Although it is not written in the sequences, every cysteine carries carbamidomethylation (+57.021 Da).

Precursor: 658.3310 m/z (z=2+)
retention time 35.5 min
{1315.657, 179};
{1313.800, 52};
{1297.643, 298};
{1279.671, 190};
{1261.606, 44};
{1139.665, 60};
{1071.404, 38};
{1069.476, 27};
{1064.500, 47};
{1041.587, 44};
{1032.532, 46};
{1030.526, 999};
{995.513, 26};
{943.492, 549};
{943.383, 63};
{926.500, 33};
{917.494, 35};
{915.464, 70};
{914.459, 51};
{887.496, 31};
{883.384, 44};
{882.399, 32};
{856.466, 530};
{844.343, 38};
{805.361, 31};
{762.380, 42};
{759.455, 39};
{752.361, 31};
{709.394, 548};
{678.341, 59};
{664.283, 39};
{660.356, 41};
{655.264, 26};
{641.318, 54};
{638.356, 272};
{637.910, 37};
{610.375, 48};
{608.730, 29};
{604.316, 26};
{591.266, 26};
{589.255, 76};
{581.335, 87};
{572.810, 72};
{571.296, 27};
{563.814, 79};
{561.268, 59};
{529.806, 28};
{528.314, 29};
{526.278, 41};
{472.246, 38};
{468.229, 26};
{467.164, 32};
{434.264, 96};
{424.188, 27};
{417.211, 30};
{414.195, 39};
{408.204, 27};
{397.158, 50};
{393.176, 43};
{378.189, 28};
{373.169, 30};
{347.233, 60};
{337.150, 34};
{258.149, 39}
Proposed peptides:
1. N[Deamidated]GLSSFAGFSLSK (prob. 95%)
PTMs: deamidation on N1; Error: +1.4 ppm; Intensity explained: 60%; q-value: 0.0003
Labelled peaks:
{1315.657, 179} <precursor>;
{1313.800, 52} <?>;
{1297.643, 298} <?>;
{1279.671, 190} <?>;
{1261.606, 44} <?>;
{1139.665, 60} <?>;
{1071.404, 38} <?>;
{1069.476, 27} <?>;
{1064.500, 47} <b_11-H2O>;
{1041.587, 44} <?>;
{1032.532, 46} <?>;
{1030.526, 999} <y_10>;
{995.513, 26} <?>;
{943.492, 549} <y_9>;
{943.383, 63} <?>;
{926.500, 33} <?>;
{917.494, 35} <?>;
{915.464, 70} <?>;
{914.459, 51} <?>;
{887.496, 31} <?>;
{883.384, 44} <?>;
{882.399, 32} <b_9>;
{856.466, 530} <y_8>;
{844.343, 38} <?>;
{805.361, 31} <?>;
{762.380, 42} <?>;
{759.455, 39} <?>;
{752.361, 31} <?>;
{709.394, 548} <y_7>;
{678.341, 59} <?>;
{664.283, 39} <?>;
{660.356, 41} <?>;
{655.264, 26} <?>;
{641.318, 54} <?>;
{638.356, 272} <y_6>;
{637.910, 37} <?>;
{610.375, 48} <?>;
{608.730, 29} <?>;
{604.316, 26} <?>;
{591.266, 26} <?>;
{589.255, 76} <b_6-H2O>;
{581.335, 87} <y_5>;
{572.810, 72} <?>;
{571.296, 27} <?>;
{563.814, 79} <?>;
{561.268, 59} <?>;
{529.806, 28} <?>;
{528.314, 29} <?>;
{526.278, 41} <?>;
{472.246, 38} <y_9++>;
{468.229, 26} <?>;
{467.164, 32} <?>;
{434.264, 96} <y_4>;
{424.188, 27} <?>;
{417.211, 30} <?>;
{414.195, 39} <?>;
{408.204, 27} <?>;
{397.158, 50} <?>;
{393.176, 43} <?>;
{378.189, 28} <?>;
{373.169, 30} <b_4>;
{347.233, 60} <y_3>;
{337.150, 34} <?>;
{258.149, 39} <a_3>

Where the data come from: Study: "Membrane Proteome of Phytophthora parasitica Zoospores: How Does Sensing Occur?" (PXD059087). The origin of the sample is Phytophthora nicotianae. The protein sample was treated with trypsin for digestion. Instrument: timsTOF Pro.